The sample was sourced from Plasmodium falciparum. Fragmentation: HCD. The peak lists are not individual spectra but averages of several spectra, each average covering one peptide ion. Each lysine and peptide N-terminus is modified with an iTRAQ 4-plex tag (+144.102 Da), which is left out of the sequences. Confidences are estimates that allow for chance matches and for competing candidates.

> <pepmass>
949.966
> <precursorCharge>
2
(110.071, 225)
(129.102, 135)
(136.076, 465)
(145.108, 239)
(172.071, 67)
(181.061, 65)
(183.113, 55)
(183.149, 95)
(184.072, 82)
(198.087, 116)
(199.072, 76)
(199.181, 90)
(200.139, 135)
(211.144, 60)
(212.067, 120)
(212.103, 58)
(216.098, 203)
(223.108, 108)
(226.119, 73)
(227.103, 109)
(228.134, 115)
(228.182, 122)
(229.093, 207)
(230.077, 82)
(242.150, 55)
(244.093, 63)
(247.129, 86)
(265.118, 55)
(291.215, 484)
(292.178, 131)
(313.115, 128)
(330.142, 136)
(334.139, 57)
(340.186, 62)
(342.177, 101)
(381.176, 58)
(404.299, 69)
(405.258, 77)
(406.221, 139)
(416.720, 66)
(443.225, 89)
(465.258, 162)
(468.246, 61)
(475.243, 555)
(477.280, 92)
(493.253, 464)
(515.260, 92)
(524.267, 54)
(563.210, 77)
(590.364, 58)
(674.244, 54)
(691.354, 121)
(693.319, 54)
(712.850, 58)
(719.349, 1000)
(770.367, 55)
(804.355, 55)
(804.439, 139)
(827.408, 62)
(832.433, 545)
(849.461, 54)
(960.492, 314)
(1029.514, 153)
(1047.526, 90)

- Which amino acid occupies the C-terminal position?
  Aspartate (D).

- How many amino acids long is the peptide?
  Residues: 15.

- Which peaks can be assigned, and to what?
  247.129 [y2+], 292.178 [b1+], 406.221 [b2+], 493.253 [b3+], 719.349 [b5+], 832.433 [b6+], 960.492 [b7+], 1047.526 [b8+], 475.243 [b3-H2O+], 1029.514 [b8-H2O+], 465.258 [a3+], 691.354 [a5+], 804.439 [a6+], 198.087 [QS-H2O internal], 200.139 [NI-CO internal], 216.098 [QS internal], 227.103 [PE internal], 228.134 [NI internal], 229.093 [NN internal], 242.150 [IQ internal], 265.118 [YT internal], 330.142 [TNN internal], 340.186 [PEI internal], 342.177 [NNI internal], 443.225 [TNNI internal], 468.246 [PEIQ internal], 136.076 [Imm-Y], 145.108 [tag ion]

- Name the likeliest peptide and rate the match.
  1. FNSPEIQSYTNNILD, firm, 99%